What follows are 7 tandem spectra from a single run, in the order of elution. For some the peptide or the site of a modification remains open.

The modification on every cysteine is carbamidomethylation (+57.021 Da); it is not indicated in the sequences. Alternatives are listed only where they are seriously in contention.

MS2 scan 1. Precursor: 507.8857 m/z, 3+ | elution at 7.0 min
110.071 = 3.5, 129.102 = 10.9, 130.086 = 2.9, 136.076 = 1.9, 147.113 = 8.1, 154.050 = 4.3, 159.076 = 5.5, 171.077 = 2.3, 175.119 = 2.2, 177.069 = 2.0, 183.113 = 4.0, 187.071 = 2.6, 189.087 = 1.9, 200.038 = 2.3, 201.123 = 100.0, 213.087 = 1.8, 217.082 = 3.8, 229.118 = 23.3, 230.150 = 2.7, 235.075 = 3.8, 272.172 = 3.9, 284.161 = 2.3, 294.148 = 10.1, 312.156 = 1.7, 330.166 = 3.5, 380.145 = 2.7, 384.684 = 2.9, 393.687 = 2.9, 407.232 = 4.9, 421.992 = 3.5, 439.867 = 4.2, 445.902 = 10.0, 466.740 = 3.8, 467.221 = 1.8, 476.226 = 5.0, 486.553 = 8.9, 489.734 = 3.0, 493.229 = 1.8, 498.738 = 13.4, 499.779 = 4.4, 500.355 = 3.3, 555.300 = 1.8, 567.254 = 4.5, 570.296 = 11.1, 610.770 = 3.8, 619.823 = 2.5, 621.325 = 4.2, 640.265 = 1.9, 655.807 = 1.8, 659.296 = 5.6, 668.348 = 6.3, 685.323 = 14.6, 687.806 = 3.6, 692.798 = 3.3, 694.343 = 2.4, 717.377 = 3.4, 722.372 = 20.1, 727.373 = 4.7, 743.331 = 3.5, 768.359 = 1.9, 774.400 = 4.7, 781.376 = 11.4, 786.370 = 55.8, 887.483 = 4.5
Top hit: M(ox)GPSGGEGM(ox)EPERR
Estimated confidence: 0.30
Lower-ranked matches: M(ox)GPSGGEGMEP(ox)ERR (confidence 0.10); something unlisted (confidence 0.60)
The peaks do not settle the modification site.
Peak annotations (top candidate):
175.119,y1
177.069,a2
439.867,y12+++
486.553,p-CH4SO+++
567.254,y10++
610.770,y11++
655.807,y13-CH4SO++
659.296,y12++
668.348,y5-H2O
687.806,y13++

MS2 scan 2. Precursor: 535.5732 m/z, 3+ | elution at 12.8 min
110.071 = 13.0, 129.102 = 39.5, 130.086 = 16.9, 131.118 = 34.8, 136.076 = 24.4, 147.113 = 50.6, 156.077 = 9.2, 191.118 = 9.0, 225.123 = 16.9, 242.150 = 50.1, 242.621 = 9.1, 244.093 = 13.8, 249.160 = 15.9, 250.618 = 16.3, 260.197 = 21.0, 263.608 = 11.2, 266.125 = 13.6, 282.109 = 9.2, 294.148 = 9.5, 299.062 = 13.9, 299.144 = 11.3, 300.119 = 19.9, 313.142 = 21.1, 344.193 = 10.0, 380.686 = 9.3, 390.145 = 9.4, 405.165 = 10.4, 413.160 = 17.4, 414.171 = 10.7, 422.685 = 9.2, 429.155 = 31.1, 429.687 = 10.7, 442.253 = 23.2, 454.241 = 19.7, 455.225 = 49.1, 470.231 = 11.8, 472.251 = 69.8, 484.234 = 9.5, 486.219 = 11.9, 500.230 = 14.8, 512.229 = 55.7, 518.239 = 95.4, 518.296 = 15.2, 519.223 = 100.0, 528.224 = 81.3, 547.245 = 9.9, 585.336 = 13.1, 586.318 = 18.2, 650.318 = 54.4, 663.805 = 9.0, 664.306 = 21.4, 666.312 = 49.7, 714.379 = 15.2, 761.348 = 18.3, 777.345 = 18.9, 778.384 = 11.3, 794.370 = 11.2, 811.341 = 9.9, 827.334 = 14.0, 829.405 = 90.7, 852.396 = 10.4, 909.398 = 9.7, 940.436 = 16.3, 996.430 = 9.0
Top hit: AGHM(ox)VPSDQGDM(diox)ALK
Estimated confidence: 0.85
Lower-ranked matches: something unlisted (confidence 0.15)
Share of listed intensity explained: 23% | Protein's organism: Homo sapiens | Residues the ladder does not order: A1-H3, P6-S7, D11-A13
Peak annotations:
110.071,H immonium
129.102,y1-H2O
130.086,y1-NH3
147.113,y1
260.197,y2
266.125,b3
413.160,b4
484.234,a5
512.229,b5
547.245,y10++
666.312,y6
777.345,y7-NH3
794.370,y7
811.341,b8
909.398,y8
996.430,b10

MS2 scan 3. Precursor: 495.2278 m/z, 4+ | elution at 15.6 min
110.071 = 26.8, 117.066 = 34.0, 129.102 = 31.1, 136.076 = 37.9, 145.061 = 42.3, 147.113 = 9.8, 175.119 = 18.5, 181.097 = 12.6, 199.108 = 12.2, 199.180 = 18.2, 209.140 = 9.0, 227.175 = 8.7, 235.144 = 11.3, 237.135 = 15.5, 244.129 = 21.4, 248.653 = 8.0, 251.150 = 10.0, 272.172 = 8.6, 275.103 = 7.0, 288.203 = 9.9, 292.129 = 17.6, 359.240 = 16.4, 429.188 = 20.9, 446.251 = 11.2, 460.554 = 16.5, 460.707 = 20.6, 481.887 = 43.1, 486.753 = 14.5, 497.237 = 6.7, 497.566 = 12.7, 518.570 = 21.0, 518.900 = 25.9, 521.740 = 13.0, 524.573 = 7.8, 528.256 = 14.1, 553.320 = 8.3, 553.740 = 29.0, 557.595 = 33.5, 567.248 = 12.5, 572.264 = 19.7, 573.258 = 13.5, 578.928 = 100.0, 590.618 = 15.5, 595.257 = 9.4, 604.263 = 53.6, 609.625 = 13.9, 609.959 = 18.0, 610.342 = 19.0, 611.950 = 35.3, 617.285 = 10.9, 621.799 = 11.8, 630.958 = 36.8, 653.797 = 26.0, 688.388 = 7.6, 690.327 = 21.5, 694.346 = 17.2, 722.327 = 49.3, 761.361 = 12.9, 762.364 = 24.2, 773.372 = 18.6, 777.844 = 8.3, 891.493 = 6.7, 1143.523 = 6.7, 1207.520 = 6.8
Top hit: SGVYQHVTGEM(ox)M(diox)GGHAIR
Estimated confidence: 0.90
Share of listed intensity explained: 66% | Protein's organism: Homo sapiens | Residues the ladder does not order: G9-E10
Peak annotations:
110.071,H immonium
117.066,a2
136.076,Y immonium
145.061,b2
175.119,y1
209.140,internal HV-CO
237.135,internal HV
244.129,b3
248.653,y4++
288.203,y2
292.129,internal YQ
359.240,y3
429.188,internal YQH
460.707,y8++
481.887,y13+++
521.740,y10-CH4SO++
524.573,y14+++
528.256,internal VYQH
553.320,y5
553.740,y10++
572.264,y11-CH4SO++
578.928,y15+++
595.257,y11-H2O++
604.263,y11++
610.342,y6
611.950,y16+++
621.799,y12-CH4SO++
630.958,y17+++
653.797,y12++
690.327,y13-CH4SO++
722.327,y13++
773.372,y7
777.844,y14-NH3++
1143.523,y11-CH4SO
1207.520,y11

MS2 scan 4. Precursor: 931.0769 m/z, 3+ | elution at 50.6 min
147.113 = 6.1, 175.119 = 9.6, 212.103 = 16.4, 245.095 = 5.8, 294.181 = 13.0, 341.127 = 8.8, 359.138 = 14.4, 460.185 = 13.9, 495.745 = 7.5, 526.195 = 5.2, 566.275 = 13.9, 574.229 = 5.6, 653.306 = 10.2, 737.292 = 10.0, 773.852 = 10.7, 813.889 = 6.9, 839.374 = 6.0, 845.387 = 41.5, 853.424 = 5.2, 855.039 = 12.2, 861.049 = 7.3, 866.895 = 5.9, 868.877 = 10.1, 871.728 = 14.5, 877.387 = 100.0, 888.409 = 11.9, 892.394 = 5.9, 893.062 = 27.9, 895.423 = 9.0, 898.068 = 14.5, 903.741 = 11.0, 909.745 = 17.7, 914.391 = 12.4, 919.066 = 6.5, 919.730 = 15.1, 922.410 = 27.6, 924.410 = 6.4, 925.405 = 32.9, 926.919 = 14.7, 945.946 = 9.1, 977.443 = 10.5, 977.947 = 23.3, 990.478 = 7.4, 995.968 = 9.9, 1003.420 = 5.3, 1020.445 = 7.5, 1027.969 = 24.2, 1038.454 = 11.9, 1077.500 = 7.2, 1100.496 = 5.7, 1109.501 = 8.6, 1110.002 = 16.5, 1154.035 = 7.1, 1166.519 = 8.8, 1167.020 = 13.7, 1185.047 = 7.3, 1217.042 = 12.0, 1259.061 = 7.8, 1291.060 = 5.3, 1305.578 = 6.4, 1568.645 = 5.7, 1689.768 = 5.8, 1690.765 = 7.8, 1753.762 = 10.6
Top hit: NPM(ox)TNYTTVPQEFM(diox)DHSISPFMR
Estimated confidence: 0.25
Lower-ranked matches: NPM(ox)TNYTTVPQEFMDHSISPFM(diox)R (confidence 0.10); something unlisted (confidence 0.65)
The peaks do not settle the modification site.
Peak annotations (top candidate):
175.119,y1
212.103,b2
245.095,internal PM(ox)
341.127,b3-H2O
359.138,b3
460.185,b4
526.195,internal M(ox)TNY
574.229,b5
737.292,b6
868.877,y14-NH3++
877.387,y14++
893.062,y22+++
909.745,p-CH4SO+++
925.405,p-NH3+++
926.919,y15++
977.443,y16++
977.947,y16++ M+1
1020.445,b9-H2O
1027.969,y17++
1038.454,b9
1100.496,y18-H2O++
1109.501,y18++
1110.002,y18++ M+1
1166.519,y19++
1167.020,y19++ M+1
1217.042,y20++
1753.762,y14

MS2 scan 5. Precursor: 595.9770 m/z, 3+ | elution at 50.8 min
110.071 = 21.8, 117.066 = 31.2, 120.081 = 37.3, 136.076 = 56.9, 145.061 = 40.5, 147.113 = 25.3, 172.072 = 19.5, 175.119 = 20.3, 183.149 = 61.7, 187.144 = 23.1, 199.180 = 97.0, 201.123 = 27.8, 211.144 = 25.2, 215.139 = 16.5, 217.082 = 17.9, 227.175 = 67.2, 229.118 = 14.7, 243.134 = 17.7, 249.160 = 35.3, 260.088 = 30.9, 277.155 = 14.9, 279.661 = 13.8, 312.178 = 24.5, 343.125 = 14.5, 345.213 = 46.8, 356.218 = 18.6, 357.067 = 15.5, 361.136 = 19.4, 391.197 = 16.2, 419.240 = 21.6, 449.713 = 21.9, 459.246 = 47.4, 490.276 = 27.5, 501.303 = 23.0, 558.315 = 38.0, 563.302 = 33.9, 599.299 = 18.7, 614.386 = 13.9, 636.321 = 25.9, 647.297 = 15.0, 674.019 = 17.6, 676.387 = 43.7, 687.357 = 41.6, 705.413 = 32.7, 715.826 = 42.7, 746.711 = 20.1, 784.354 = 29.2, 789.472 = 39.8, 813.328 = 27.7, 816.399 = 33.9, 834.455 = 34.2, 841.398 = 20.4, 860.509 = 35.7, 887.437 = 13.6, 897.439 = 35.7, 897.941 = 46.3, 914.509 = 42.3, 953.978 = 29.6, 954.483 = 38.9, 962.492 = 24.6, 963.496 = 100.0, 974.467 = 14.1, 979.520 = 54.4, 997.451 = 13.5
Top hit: NGGLGH(ox)M(ox)NIALLSDLTK
Estimated confidence: 0.35
Lower-ranked matches: something unlisted (confidence 0.65)
Peak annotations:
110.071,H immonium
147.113,y1
172.072,b2
459.246,y4-NH3
563.302,y5
676.387,y6
789.472,y7
813.328,b8
860.509,y8
997.451,b10

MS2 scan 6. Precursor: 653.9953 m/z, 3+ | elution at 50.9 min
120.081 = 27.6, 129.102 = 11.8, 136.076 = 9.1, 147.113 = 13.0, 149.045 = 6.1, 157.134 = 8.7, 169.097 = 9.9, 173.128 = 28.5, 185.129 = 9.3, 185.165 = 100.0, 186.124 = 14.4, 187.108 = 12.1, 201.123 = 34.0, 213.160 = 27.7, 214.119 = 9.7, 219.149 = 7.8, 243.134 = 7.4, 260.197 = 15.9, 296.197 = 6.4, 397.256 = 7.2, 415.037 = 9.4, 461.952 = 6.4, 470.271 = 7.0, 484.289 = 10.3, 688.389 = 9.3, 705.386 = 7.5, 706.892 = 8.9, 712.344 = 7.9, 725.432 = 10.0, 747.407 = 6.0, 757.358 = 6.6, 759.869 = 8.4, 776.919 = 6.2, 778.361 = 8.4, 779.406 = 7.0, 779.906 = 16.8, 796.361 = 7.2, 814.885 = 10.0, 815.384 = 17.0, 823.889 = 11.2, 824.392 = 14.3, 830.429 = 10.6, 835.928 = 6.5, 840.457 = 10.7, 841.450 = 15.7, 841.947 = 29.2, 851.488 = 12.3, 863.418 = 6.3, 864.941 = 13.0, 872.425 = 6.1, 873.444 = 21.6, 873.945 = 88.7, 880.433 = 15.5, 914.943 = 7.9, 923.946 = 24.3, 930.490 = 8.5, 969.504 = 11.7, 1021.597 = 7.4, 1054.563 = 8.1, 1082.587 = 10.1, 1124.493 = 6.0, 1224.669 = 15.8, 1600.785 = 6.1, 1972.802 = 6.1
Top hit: ISIEM(diox)NGTLEDQLSHLK
Estimated confidence: 0.85
Lower-ranked matches: something unlisted (confidence 0.15)
Share of listed intensity explained: 30% | Protein's organism: Homo sapiens | Residues the ladder does not order: E4-T8, Q12-L13
Peak annotations:
129.102,y1-H2O
147.113,y1
173.128,a2
201.123,b2
260.197,y2
296.197,b3-H2O
397.256,y3
484.289,y4
725.432,y6
814.885,y14-H2O++
815.384,y14-H2O++ M+1
823.889,y14++
824.392,y14++ M+1
840.457,y7
880.433,y15++
914.943,y16-H2O++
923.946,y16++
969.504,y8
1082.587,y9

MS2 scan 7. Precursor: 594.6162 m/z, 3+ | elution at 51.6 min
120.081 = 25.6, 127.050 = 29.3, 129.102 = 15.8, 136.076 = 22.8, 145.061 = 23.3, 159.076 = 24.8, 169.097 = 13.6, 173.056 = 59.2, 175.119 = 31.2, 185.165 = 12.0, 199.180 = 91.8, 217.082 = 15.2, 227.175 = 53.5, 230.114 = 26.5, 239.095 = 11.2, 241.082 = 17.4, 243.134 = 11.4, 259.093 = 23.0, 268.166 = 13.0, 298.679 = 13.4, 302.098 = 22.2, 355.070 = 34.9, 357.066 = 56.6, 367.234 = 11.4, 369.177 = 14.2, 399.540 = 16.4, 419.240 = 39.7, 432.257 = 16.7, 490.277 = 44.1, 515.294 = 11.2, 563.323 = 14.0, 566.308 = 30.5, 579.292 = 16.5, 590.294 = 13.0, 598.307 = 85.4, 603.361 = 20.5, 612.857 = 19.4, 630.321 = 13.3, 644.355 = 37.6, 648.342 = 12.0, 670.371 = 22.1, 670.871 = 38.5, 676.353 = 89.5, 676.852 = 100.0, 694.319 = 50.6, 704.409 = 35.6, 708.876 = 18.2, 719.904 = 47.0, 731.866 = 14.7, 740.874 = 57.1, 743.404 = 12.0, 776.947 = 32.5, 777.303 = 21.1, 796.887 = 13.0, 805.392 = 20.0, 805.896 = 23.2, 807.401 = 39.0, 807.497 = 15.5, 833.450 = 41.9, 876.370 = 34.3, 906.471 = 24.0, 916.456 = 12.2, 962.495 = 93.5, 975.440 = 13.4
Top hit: not identified

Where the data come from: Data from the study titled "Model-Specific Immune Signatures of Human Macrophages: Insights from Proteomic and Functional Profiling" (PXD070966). The sample material stems from Homo sapiens. The peptides come from proteins digested with trypsin. The instrument in this experiment was Orbitrap Exploris 480; ions were fragmented by HCD.